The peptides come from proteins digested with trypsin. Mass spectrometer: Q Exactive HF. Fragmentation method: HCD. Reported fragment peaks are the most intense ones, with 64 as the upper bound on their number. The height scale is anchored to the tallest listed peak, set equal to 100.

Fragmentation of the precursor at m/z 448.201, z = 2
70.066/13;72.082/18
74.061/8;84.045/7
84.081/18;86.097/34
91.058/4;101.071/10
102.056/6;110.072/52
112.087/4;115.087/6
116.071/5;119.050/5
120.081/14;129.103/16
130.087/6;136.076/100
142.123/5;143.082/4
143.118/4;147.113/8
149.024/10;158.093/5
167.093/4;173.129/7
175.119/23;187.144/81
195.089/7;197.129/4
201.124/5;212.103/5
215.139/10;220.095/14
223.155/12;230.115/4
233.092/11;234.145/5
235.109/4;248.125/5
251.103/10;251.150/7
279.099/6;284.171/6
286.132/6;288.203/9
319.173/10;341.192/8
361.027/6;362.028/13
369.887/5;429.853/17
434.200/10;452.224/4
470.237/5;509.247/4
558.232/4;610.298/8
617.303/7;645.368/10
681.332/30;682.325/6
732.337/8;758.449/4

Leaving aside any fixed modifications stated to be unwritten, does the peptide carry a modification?
No reportable modification.

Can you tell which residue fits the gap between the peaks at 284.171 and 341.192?
The separation is 57.021, consistent with glycine (G) at residue mass 57.021.

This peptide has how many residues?
Residues: 7.

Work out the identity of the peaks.
147.113 is y1, 284.171 is y2, 341.192 is y3, 470.237 is y4, 617.303 is y5, 732.337 is y6, 279.099 is b2, 129.103 is y1-H2O, 130.087 is y1-NH3, 452.224 is y4-H2O, 251.103 is a2, 84.045 is imm E-H2O, 84.081 is imm K-NH3, 102.056 is imm E, 110.072 is imm H, 120.081 is imm F, 136.076 is imm Y

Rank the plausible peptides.
YDFEGHK (0.99)

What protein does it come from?
F-box protein YLR352W (YLR352W, Q06479), residues 521 to 527.

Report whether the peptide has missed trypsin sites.
Missed cleavages: none.

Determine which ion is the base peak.
The m/z 136.076 peak is imm Y, meaning the immonium ion of tyrosine.

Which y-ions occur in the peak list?
y1, y2, y3, y4, y5 and y6.